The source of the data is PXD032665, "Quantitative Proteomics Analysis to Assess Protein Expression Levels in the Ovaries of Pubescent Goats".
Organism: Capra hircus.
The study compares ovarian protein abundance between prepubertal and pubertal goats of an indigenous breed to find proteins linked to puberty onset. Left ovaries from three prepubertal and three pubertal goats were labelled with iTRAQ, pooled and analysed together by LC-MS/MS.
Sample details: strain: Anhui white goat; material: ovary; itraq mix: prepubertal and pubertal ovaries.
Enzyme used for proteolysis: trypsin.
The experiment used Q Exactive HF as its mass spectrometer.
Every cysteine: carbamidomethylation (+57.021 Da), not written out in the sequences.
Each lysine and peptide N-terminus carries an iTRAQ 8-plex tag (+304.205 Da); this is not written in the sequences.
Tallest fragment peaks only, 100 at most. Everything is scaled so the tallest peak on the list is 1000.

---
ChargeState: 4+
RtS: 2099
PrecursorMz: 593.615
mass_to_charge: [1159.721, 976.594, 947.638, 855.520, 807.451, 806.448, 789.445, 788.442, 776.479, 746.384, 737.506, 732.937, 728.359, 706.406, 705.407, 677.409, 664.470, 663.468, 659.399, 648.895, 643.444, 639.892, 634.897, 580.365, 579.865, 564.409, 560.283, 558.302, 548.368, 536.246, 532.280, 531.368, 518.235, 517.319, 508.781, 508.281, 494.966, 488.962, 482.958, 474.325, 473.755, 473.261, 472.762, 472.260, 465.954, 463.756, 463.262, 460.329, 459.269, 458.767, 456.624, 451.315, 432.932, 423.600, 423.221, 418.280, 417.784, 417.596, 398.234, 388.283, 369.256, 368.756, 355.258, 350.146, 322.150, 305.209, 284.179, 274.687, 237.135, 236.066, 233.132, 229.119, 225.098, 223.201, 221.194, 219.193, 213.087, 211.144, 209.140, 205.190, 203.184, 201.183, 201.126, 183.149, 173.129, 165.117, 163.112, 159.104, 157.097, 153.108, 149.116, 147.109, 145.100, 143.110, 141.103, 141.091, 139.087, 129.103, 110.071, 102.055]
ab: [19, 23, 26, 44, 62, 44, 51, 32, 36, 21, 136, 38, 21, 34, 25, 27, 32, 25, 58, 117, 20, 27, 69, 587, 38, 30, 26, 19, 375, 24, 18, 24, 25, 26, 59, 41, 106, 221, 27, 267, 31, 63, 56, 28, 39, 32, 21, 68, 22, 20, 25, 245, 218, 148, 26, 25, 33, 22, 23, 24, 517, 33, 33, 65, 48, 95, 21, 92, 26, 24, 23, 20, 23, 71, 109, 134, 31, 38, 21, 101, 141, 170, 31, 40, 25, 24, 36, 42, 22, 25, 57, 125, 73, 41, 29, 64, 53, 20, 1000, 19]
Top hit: KPLPDHVSIVEPK (high)
PTMs: only the fixed ones
Elemental formula: C88[13C]21H183N26[15N]3O28
Monoisotopic mass: 2370.4403 Da
Intensity explained: 58%
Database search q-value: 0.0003
Neutral mass: 2370.431 Da
Ions assigned:
102.055  E immonium
110.071  H immonium
183.149  int(PL-CO)
209.140  int(HV-CO)
211.144  int(PL)
213.087  int(PD)
229.119  int(VE)
237.135  int(HV)
274.687  y2 2+
305.209  tag ion
350.146  int(PDH)
369.256  b1 2+
417.784  b2 2+
423.221  int(PLPD)
432.932  b6 3+
451.315  y1
465.954  b7 3+
474.325  b3 2+
494.966  b8 3+
536.246  int(PDHVS)
548.368  y2
580.365  b5 2+
639.892  b6-H2O 2+
648.895  b6 2+
659.399  y3-H2O
677.409  y3
732.937  b8-H2O 2+
737.506  b1
776.479  y4
947.638  b3
976.594  y6
1159.721  b5